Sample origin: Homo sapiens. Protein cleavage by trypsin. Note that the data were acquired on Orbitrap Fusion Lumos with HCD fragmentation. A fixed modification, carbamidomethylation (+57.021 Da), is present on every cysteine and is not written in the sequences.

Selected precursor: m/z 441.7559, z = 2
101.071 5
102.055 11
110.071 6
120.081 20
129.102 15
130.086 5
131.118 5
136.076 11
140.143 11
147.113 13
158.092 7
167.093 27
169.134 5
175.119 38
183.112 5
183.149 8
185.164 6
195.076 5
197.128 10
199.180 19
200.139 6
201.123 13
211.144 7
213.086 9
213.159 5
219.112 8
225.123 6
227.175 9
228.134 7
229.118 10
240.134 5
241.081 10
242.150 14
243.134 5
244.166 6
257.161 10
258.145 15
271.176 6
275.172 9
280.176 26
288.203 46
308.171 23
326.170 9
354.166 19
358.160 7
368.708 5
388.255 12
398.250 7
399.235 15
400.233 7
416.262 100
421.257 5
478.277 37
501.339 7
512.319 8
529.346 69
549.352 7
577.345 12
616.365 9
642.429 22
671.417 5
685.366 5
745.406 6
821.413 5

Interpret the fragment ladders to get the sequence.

A precursor at m/z 441.7559 with charge 2+ means a neutral mass of 881.497 Da.

y fragments, read from the C-terminus, starting with one water and one proton (19.018):
y1 175.119: +156.101 = R
y2 288.203: +113.084 = L/I
y3 416.262: +128.059 = Q
y4 529.346: +113.084 = L/I
y5 642.429: +113.083 = L/I
Mass difference, last y ion to MH+: 240.08 = residues not identified by this step

Series: b; read from: N-terminus; start: a proton (1.007):
b ion 241.081: +240.074 = residues not identified by this step
b ion 354.166: +113.085 = L/I

Combined: {240.074}LLQLR. These steps give only the mass of each gap. I and L are not distinguished.

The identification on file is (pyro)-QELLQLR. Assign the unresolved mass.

(pyro)-QE accounts for the 240.074 gap (calc. 240.075).
The whole peptide comes to 881.497 Da, against 881.497 measured.

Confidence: near certain
Fragment annotation:
mz,ion
416.262,y3
529.346,y4
288.203,y2
175.119,y1
642.429,y5
199.180,int(LL-CO)
354.166,b3
399.235,y3-NH3
242.150,int(LQ)
102.055,immonium E
241.081,b2
227.175,int(LL)
326.170,a3
213.086,a2
512.319,y4-NH3
158.092,y1-NH3
398.250,y3-H2O
225.123,int(EL-H2O)
271.176,y2-NH3
243.134,int(EL)
101.071,immonium Q